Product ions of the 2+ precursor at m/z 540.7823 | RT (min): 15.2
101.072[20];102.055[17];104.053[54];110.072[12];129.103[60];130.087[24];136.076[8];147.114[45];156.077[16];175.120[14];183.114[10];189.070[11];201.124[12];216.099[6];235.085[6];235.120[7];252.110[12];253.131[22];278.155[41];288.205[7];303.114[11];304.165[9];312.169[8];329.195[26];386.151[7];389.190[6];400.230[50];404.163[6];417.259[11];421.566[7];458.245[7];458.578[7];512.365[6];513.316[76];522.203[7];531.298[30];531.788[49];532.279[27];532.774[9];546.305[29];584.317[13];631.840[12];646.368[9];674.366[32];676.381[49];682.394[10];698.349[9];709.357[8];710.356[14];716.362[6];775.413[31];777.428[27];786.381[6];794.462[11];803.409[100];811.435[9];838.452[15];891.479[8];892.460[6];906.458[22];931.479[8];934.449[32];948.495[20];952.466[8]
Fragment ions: y1 +K = 147.114; y2 +M = 278.155; b3 +RFL = 417.259; b4 +E = 546.305; b5 +Q = 674.366; b6 +E = 803.409; b7 +M = 934.449; y1-H2O = 129.103; y1-NH3 = 130.087; y3-H2O = 389.190; b6-NH3 = 786.381; a5 = 646.368; a6 = 775.413; a7 = 906.458; Q immonium = 101.072; E immonium = 102.055; M immonium = 104.053
ID: RFLEQEMK (almost certain, 98%)
PTMs: none
Chemical formula: C47H77N13O14S
Theoretical neutral mass: 1079.5434 Da
Precursor error: +6.2 ppm
Bonds covered: 5 of 7
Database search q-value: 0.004
Residues the ladder does not order: R1-L3

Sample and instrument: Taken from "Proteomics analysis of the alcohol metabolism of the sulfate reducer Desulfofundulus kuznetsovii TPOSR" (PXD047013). Sample organism: Desulfofundulus sp. TPOSR. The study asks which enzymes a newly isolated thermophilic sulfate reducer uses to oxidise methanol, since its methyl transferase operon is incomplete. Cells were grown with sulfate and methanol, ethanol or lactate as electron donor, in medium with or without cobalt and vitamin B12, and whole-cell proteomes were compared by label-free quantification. Sample conditions: strain: TPOSR (DSM 110707); genome: GCF_011393055.1; material: cells; treatment: methanol (20 mM) as electron donor; time: mid-exponential phase. Protease: trypsin. Spectra were acquired by HCD fragmentation; the instrument was Orbitrap Exploris 480.